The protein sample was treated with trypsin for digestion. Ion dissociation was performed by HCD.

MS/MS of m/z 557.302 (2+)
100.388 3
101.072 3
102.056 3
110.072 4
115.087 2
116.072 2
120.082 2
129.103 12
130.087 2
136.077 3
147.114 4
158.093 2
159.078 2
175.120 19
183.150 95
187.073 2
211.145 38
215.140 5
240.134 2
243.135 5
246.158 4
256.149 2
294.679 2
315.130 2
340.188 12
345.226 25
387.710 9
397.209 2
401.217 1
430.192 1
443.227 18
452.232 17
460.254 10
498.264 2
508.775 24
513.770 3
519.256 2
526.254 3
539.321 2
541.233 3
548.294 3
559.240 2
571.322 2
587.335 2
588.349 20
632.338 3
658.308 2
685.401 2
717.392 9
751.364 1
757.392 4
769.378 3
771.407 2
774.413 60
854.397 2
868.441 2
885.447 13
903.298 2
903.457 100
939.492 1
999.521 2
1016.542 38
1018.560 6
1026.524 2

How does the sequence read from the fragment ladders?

Since the precursor at m/z 557.302 has charge 2+, its neutral mass is 1112.589 Da.

y series, C-terminal residue first, counted from water plus a proton (19.018):
y1 175.120: +156.102 = R
y2 246.158: +71.038 = A
y3 345.226: +99.068 = V
y4 460.254: +115.028 = D
y5 588.349: +128.095 = K
y6 717.392: +129.043 = E
y7 774.413: +57.021 = G
y8 903.457: +129.044 = E
y9 1016.542: +113.085 = L/I
Step from the final y ion to the whole peptide (MH+): 97.05 = P

With a proton (1.007) as the starting point, the b ladder from the N-terminus reads:
b2 211.145: +210.138 = maybe L/I + P; order not shown
b3 340.188: +129.043 = E
b4 397.209: +57.021 = G
b5 526.254: +129.045 = E
b7 769.378: +243.124 = maybe D + K, or R + S; order not shown
b8 868.441: +99.063 = V
MH+ minus water minus the last b ion: 227.15 = maybe A + R, or K + V, or L/I + N, or Q + V; order not shown

Record: peptide PLEGEKDVAR, matched; mass 1112.583 Da, calculated. The ladders do not distinguish L from I.

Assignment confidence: almost certain
Annotation: y8 = 903.457; a2 = 183.150; y7 = 774.413; y9 = 1016.542; b2 = 211.145; y3 = 345.226; y9(2+) = 508.775; y5 = 588.349; y1 = 175.120; y4-NH3 = 443.227; y8(2+) = 452.232; y8-H2O = 885.447; b3 = 340.188; y4 = 460.254; y6 = 717.392; y7(2+) = 387.710; LE-CO internal = 215.140; LE internal = 243.135; y2 = 246.158; y7-NH3 = 757.392; b7 = 769.378; b5 = 526.254; precursor-H2O(2+) = 548.294; E immonium = 102.056; b4 = 397.209; EG internal = 187.073; y9-NH3 = 999.521; EG-CO internal = 159.078; y1-NH3 = 158.093; y5-NH3 = 571.322; y5(2+) = 294.679; b8 = 868.441; b7-H2O = 751.364; GEKD internal = 430.192